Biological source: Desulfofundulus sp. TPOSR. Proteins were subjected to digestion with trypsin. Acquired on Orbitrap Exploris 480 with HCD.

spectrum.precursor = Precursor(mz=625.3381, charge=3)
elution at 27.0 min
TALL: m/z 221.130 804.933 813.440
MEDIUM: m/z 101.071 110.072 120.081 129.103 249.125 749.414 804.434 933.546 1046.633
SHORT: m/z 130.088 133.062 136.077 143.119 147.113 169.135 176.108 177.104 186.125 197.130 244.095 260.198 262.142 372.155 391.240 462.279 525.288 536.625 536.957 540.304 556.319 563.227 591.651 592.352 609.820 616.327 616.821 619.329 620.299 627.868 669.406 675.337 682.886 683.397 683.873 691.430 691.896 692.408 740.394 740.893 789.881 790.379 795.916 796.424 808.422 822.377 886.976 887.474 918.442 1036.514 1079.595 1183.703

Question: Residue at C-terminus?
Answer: Lysine, K.

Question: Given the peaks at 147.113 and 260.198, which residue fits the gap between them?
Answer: The observed gap, 113.085, agrees with the residue mass of leucine or isoleucine (L/I), 113.084.

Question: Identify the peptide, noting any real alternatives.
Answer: TFQDQAHLEITKAMLK
ID confidence: 0.99
Other contenders: none in contention

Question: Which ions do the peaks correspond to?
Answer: 101.071 imm(Q), 110.072 imm(H), 120.081 imm(F), 129.103 y1-H2O, 130.088 y1-NH3, 147.113 y1, 221.130 a2, 244.095 QD internal, 249.125 b2, 260.198 y2, 372.155 QDQ internal, 391.240 y3, 462.279 y4, 591.651 y15^3, 592.352 y10^2, 619.329 prec-H2O^3, 627.868 y11^2, 682.886 y12-H2O^2, 691.430 y6, 691.896 y12^2, 740.893 y13-NH3^2, 749.414 y13^2, 804.434 y14-H2O^2, 804.933 y14-NH3^2, 813.440 y14^2, 886.976 y15^2, 887.474 y15^2 13C, 933.546 y8, 1046.633 y9, 1183.703 y10